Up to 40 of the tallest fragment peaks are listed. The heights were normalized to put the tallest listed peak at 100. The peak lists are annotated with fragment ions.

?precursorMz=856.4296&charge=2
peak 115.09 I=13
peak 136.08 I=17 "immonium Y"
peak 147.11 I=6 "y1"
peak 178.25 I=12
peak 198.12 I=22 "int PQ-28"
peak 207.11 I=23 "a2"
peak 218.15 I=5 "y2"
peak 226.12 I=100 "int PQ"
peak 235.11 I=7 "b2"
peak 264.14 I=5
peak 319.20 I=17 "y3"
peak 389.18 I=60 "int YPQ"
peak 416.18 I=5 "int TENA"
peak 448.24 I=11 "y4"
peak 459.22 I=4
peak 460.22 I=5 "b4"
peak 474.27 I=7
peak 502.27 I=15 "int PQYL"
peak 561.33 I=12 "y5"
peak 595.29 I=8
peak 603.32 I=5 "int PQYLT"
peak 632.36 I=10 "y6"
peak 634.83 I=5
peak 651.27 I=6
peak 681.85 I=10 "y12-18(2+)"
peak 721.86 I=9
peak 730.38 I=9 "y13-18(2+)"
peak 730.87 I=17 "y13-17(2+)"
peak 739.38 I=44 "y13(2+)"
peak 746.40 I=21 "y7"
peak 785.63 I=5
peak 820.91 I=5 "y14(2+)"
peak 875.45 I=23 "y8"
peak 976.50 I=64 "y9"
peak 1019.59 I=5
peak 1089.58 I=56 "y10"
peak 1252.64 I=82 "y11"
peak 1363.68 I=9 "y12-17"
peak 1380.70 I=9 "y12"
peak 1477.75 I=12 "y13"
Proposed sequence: AYPQYLTENALETAK
Certainty: firm, 99%
Competing matches: none
Chemical formula: C77H118N18O26 | Monoisotopic mass: 1710.8465 Da | Error: -1.1 ppm | Bonds covered: 14 of 14 | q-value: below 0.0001 | Precursor neutral mass: 1710.845 Da | Residues the ladder does not order: none

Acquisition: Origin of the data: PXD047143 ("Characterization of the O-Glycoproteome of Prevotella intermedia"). This one is from Prevotella intermedia ATCC 25611 = DSM 20706. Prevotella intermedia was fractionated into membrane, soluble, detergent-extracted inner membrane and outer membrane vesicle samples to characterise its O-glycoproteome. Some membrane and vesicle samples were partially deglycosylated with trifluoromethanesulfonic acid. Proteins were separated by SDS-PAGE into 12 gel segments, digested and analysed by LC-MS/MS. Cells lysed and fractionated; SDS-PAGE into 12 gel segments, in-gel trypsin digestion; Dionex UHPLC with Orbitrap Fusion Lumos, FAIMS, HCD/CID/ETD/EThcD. The protease used was trypsin. MS instrument: Orbitrap Fusion Lumos.